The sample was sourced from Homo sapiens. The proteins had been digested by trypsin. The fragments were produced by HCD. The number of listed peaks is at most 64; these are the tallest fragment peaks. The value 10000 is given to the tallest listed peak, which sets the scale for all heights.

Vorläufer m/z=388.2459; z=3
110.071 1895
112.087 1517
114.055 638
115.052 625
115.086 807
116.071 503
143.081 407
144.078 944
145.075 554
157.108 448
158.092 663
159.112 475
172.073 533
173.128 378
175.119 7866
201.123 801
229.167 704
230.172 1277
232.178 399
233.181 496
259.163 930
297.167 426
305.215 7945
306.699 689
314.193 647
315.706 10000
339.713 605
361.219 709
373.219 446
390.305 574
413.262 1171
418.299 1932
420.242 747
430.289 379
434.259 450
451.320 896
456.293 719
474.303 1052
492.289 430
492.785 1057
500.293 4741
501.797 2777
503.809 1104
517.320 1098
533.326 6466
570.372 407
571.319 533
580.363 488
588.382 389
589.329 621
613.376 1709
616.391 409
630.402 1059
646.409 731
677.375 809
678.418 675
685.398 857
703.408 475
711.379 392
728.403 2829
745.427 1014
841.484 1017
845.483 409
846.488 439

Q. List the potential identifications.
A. (+304.21)-LDLSVRR [0.95]

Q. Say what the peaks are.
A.
y5²⁺: 315.706
whole tag: 305.215
y1: 175.119
b2: 533.326
y4-NH3: 500.293
y6-NH3: 728.403
b1: 418.299
y5-NH3: 613.376
R-NH3 immonium: 112.087
y3-NH3: 413.262
y4: 517.320
y5: 630.402
y6: 745.427
y4²⁺: 259.163
int LS: 201.123
b3: 646.409
int LSVR: 456.293
y5-H2O²⁺: 306.699
y1-NH3: 158.092
y2-NH3: 314.193
a1: 390.305
y1-H2O: 157.108
y6²⁺: 373.219
y3: 430.289
int LS-CO: 173.128

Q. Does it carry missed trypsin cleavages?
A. Missed cleavages: 1; C-terminal to R6.